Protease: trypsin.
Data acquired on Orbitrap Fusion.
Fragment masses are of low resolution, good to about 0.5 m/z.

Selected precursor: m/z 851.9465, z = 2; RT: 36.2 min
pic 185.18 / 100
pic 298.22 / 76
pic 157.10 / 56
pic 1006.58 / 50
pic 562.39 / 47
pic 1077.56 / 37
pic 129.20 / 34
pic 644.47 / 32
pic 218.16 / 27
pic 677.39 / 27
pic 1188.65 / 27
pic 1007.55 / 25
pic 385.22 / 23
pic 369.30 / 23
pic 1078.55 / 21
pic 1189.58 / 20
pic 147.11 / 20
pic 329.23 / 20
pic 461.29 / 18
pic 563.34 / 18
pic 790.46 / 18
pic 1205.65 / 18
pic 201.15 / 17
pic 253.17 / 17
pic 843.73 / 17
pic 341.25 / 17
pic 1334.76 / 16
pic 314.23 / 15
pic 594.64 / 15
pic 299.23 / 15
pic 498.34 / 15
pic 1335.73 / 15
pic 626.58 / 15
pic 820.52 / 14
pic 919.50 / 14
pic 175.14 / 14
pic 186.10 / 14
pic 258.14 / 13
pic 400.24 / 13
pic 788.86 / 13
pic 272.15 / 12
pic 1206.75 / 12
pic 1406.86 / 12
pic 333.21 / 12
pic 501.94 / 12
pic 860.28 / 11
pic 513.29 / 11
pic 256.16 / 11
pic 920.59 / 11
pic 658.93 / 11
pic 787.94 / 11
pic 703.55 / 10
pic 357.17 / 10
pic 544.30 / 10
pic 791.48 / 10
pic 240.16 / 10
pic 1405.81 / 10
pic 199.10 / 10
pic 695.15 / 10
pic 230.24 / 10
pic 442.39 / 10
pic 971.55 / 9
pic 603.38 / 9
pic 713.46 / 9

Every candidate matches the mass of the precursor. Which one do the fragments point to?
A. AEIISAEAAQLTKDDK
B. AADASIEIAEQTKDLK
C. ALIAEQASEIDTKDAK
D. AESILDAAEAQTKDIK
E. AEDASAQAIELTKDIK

C
b and y ion matches: 5 for A, 5 for B, 20 for C, 5 for D and 3 for E.

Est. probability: 99%
Assignments:
185.18  b2
298.22  b3
157.10  a2
1006.58  y9
562.39  y5
1077.56  y10
129.20  y1-H2O
218.16  y2
677.39  y6
1188.65  y11-NH3
1007.55  y9 M+1
369.30  b4
1078.55  y10 M+1
1189.58  y11-NH3 M+1
147.11  y1
461.29  y4
563.34  y5 M+1
790.46  y7
1205.65  y11
201.15  y2-NH3
341.25  a4
1334.76  y12
498.34  b5
1335.73  y12 M+1
919.50  y8
1206.75  y11 M+1
333.21  y3
703.55  y13++
544.30  y5-H2O
791.48  y7 M+1
1405.81  y13
603.38  y11++